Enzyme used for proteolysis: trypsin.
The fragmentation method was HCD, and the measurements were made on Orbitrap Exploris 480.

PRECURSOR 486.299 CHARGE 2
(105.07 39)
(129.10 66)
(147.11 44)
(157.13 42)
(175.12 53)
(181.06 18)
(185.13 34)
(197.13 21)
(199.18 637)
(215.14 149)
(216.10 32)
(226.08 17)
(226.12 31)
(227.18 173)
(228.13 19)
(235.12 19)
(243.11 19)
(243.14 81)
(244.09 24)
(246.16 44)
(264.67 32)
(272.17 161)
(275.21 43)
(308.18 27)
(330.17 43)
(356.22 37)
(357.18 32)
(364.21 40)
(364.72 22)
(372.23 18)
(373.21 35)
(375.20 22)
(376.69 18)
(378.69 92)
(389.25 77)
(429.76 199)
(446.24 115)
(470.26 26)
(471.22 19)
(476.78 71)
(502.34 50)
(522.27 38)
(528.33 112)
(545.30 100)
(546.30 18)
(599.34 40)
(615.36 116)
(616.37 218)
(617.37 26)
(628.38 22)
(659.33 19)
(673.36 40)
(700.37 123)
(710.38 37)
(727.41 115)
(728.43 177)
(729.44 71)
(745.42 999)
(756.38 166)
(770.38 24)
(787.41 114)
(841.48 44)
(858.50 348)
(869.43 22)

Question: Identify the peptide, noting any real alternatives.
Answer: {"IIENLNKK": "99%"}

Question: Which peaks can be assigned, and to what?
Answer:
129.10,y1-18
147.11,y1
199.18,a2
216.10,internal-EN-28
226.08,internal-EN-18
227.18,b2
228.13,internal-NL
244.09,internal-EN
275.21,y2
357.18,internal-IEN
364.21,y6-18^2
372.23,y3-17
373.21,y6^2
389.25,y3
429.76,y7^2
470.26,b4
471.22,internal-ENLN
502.34,y4
616.37,y5
727.41,y6-18
745.42,y6
841.48,y7-17
858.50,y7
Likely interfering peptide: IANQVAEAR (2+, m/z 486.27): y1 175.12, b2 185.13, y2 246.16, y3 375.20, y4 446.24, y5 545.30, y6 673.36, y7 787.41